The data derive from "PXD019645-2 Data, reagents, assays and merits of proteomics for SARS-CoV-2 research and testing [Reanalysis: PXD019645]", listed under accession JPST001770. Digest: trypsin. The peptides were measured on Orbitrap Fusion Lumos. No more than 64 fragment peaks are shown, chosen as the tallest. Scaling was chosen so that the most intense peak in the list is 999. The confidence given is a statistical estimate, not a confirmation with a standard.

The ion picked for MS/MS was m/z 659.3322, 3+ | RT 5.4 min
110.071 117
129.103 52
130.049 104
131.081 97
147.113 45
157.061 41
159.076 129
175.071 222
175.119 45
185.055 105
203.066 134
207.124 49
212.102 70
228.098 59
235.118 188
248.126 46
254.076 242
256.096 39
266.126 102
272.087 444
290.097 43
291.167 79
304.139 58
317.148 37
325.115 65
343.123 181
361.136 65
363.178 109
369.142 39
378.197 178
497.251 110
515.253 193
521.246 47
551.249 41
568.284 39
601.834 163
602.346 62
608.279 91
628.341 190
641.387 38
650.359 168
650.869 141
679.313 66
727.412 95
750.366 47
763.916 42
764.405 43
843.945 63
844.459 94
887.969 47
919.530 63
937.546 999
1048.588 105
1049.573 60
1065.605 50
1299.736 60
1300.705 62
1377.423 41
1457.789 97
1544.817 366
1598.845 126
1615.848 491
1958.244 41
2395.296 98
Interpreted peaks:
| m/z | ion |
|---|---|
| 110.07 | immonium H |
| 129.10 | y1-H2O |
| 131.08 | internal SA-CO |
| 147.11 | y1 |
| 159.08 | internal SA |
| 175.07 | a2 |
| 185.06 | b2-H2O |
| 203.07 | b2 |
| 207.12 | internal PH-CO |
| 235.12 | internal PH |
| 266.13 | internal HQ |
| 272.09 | b3-H2O |
| 290.10 | b3 |
| 291.17 | y3 |
| 317.15 | internal SSAA |
| 343.12 | b4-H2O |
| 361.14 | b4 |
| 363.18 | internal PHQ |
| 378.20 | y4 |
| 497.25 | y5-H2O |
| 515.25 | y5 |
| 601.83 | y11++ |
| 628.34 | y6 |
| 650.36 | y12++ |
| 727.41 | y7 |
| 763.92 | y15-H2O++ |
| 764.41 | y15-NH3++ |
| 843.95 | y17++ |
| 919.53 | y9-H2O |
| 937.55 | y9 |
| 1048.59 | y10-NH3 |
| 1065.61 | y10 |
| 1299.74 | y12 |
| 1457.79 | y14 |
| 1544.82 | y15 |
| 1598.85 | y16-NH3 |
| 1615.85 | y16 |
Proposed peptides:
  DSSAASASPHQPIVIHSSGK - almost certain, 99%
PTMs: none | Calculated monoisotopic mass: 1974.9759 Da | Precursor error: -0.6 ppm | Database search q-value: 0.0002